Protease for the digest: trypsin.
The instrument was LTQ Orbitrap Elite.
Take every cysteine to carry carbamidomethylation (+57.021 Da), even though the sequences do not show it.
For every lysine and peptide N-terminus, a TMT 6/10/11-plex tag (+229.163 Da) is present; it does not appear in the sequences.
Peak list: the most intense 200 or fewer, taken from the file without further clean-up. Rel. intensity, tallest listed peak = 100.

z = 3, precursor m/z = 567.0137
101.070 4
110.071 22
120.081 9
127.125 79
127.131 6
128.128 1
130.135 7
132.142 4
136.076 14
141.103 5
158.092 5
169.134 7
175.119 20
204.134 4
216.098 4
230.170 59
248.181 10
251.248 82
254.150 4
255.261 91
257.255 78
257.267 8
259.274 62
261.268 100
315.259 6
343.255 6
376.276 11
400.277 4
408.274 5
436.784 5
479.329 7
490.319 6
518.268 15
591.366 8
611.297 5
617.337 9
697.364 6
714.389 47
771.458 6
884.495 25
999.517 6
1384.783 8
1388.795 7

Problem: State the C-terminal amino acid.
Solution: Arginine, written R.

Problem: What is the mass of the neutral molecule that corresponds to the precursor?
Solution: The neutral mass is 1698.019 Da, from (m/z − 1.00728) × 3.

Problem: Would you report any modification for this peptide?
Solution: Modifications to report: none.

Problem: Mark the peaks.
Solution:
101.070 imm Q
127.125 reporter
127.131 reporter
128.128 reporter
130.135 reporter
158.092 y1-NH3
175.119 y1
230.170 intact tag
315.259 a1
343.255 b1
408.274 b3++
436.784 b4++
518.268 y5
617.337 y6
697.364 y7-NH3
714.389 y7
884.495 y9
999.517 y10

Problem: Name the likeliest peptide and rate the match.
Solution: IKDGIPVGASQR (prob. 99%)

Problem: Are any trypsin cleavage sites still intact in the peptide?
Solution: 1 left uncut: after K2.

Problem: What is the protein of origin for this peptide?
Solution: Serine/threonine-protein kinase TTK/MPS1 (MGAL_10B038429, A0A8B6DTP6), residues 1005 to 1016.

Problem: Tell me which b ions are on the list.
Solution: b1, b3 and b4.

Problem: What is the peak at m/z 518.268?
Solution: m/z 518.268: y5, the last 5 residues (GASQR), charge 1+.